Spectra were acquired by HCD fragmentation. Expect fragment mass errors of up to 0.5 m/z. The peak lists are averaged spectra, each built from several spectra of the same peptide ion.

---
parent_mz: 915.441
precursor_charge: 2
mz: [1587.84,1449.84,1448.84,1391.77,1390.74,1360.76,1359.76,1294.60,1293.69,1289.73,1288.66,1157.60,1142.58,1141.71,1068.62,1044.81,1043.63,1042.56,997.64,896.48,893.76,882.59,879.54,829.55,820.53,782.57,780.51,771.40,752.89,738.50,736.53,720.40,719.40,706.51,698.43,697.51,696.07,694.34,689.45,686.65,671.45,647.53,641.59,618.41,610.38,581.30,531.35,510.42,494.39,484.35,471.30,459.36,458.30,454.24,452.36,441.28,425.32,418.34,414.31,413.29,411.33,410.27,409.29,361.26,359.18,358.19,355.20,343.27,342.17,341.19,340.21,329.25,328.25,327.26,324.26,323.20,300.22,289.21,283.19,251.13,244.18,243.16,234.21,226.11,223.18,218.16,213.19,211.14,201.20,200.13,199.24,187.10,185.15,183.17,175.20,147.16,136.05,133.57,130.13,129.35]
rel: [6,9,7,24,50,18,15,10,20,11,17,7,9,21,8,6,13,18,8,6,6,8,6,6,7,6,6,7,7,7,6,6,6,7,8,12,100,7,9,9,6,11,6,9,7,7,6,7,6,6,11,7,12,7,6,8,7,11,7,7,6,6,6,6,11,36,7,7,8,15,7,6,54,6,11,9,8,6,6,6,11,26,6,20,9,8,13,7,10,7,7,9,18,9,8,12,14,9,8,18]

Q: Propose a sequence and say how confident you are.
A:
1. NQDIAFVC(+57.02)YTSIEAAK, probability 0.99

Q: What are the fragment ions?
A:
immonium Y: 136.05
y1: 147.16
y2-NH3: 201.20
y2: 218.16
b2-NH3: 226.11
b2: 243.16
y3: 289.21
b3-H2O: 340.21
b3-NH3: 341.19
b3: 358.19
b3 13C: 359.18
y4: 418.34
b4-NH3: 454.24
b4: 471.30
y5: 531.35
y6: 618.41
b6: 689.45
y7: 719.40
b7-NH3: 771.40
y8: 882.59
y9: 1042.56
y9 13C: 1043.63
y10: 1141.71
y10 13C: 1142.58
y11: 1288.66
y11 13C: 1289.73
y12: 1359.76
y14: 1587.84

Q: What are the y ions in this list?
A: y1, y2, y3, y4, y5, y6, y7, y8, y9, y10, y11, y12 and y14.